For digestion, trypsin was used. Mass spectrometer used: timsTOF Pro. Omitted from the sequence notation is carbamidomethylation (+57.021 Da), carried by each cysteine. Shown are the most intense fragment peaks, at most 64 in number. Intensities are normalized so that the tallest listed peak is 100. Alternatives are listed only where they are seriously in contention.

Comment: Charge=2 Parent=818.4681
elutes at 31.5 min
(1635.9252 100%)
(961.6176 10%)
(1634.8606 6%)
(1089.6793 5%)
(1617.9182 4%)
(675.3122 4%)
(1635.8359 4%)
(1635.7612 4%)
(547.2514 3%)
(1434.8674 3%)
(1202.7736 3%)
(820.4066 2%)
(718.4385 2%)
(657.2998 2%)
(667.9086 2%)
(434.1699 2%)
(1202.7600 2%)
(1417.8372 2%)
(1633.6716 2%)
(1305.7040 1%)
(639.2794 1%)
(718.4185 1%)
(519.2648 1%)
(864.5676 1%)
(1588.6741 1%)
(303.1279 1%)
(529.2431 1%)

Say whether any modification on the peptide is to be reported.
The answer is no.

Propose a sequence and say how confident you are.
1. SNTMLQPHVILAIAK (0.99)

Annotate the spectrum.
303.1279 b3
434.1699 b4
529.2431 b5-H2O
547.2514 b5
657.2998 b6-H2O
675.3122 b6
864.5676 y8
961.6176 y9
1089.6793 y10
1202.7600 y11
1305.7040 b12
1417.8372 y13-NH3
1434.8674 y13
1635.9252 precursor

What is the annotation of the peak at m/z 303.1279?
m/z 303.1279 corresponds to b3, i.e. the first 3 residues (SNT), charge 1+.

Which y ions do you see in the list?
y8, y9, y10, y11 and y13.

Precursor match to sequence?
The expected m/z is 818.4662, making the error +2.4 ppm.